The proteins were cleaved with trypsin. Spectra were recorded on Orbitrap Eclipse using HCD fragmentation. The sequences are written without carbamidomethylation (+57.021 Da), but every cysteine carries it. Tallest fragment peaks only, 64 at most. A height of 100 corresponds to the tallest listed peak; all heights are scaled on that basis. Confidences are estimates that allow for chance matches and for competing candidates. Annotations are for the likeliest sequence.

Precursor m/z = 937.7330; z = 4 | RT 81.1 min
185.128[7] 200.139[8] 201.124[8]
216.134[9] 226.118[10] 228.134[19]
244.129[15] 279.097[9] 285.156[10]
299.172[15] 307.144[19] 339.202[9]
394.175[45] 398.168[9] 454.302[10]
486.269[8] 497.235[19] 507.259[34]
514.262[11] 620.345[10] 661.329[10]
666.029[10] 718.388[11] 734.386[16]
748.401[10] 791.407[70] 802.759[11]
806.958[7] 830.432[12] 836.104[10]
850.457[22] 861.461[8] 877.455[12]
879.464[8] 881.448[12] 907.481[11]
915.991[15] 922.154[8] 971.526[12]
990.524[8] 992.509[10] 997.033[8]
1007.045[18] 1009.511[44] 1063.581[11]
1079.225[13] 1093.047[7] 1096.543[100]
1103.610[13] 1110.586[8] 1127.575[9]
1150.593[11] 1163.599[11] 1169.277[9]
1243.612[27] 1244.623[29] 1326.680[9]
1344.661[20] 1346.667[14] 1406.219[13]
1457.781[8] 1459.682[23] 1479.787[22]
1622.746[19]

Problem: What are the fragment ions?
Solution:
y10	1096.543
y7	791.407
y3	394.175
y9	1009.511
y4	507.259
y11 13C	1244.623
y11	1243.612
y13	1459.682
b16(2+)	850.457
y12	1344.661
y14	1622.746
y2	307.144
internal NL	228.134
b6-NH3	497.235
b19(2+)	1007.045
y6	734.386
b3	244.129
b18(2+)	971.526
b20(2+)	1063.581
b6	514.262
b17(2+)	907.481
b7	661.329
internal GNI	285.156
b3-H2O	226.118
y5	620.345
a3	216.134
b5-NH3	398.168
b24(2+)	1326.680
internal YD	279.097
a6	486.269
internal LS	201.124
internal KA	200.139
internal AI	185.128

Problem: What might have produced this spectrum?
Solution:
* SGVGNVFIKNLDRAIDNKAIYDTFSAFGNILSCK (99%)

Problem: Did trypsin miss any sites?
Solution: 3, after K9, R13 and K18.

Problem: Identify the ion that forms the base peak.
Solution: m/z 1096.543 is due to y10, that is, the last 10 residues (SAFGNILSCK), charge 1+.

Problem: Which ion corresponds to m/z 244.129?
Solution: m/z 244.129 represents b3, namely the first 3 residues (SGV), charge 1+.

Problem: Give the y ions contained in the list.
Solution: y2, y3, y4, y5, y6, y7, y9, y10, y11, y12, y13 and y14.